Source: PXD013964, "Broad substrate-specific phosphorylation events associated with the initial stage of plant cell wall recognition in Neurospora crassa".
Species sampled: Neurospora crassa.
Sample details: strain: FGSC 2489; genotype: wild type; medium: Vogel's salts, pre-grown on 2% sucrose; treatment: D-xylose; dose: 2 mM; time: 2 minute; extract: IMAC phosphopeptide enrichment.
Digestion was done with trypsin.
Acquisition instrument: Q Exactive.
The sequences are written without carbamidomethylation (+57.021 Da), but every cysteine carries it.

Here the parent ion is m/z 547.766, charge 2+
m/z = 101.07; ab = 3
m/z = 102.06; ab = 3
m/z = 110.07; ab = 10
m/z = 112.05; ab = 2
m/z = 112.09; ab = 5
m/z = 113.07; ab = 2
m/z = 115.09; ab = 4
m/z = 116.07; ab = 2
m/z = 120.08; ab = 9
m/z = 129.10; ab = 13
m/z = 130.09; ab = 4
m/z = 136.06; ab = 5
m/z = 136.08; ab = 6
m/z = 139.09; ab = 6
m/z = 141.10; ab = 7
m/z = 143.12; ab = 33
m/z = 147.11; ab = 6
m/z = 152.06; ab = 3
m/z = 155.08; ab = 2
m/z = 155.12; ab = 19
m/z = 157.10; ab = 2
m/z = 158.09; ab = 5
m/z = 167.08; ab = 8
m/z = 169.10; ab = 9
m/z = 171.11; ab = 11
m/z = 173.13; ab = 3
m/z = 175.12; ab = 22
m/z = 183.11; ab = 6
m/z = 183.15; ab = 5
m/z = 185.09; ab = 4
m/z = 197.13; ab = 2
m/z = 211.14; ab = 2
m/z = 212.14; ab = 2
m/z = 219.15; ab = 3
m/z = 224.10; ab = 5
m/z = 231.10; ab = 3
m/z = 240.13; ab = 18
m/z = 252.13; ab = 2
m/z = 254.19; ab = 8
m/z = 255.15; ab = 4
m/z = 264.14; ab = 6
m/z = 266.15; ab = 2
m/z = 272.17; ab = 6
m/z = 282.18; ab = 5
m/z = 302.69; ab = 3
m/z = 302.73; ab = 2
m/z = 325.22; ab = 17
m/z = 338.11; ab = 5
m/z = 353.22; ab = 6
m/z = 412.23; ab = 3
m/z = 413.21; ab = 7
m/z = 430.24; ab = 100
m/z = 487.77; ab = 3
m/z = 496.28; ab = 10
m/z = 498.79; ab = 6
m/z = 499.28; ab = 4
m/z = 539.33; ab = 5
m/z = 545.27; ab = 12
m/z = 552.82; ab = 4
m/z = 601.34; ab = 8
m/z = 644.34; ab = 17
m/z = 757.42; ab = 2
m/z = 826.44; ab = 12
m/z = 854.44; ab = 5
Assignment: AVS(+79.97)IVDPASR, probability 99%
Modified residues: phosphorylation on S3
Elemental formula: C43H76N13O18P
Calculated mass: 1093.5169 Da
Explained intensity: 53%
Bonds covered: 6 of 9
Source protein: Integral membrane channel protein (NCU08283, Q7S8B0)
Position in protein: 661-670
Organism: Neurospora crassa
Precursor neutral mass: 1093.517 Da
Order not shown by the fragments: A1-V2, P7-S9
Annotated peaks: imm(R-NH3) at 112.09 | int PA-CO at 141.10 | a(2) at 143.12 | y(1)-NH3 at 158.09 | int PA at 169.10 | b(2) at 171.11 | y(1) at 175.12 | b(3)-H3PO4 at 240.13 | b(3) at 338.11 | b(4)-H3PO4 at 353.22 | y(4)-H2O at 412.23 | y(4)-NH3 at 413.21 | y(4) at 430.24 | y(5) at 545.27 | y(6) at 644.34 | y(7) at 757.42 | y(8)-H3PO4 at 826.44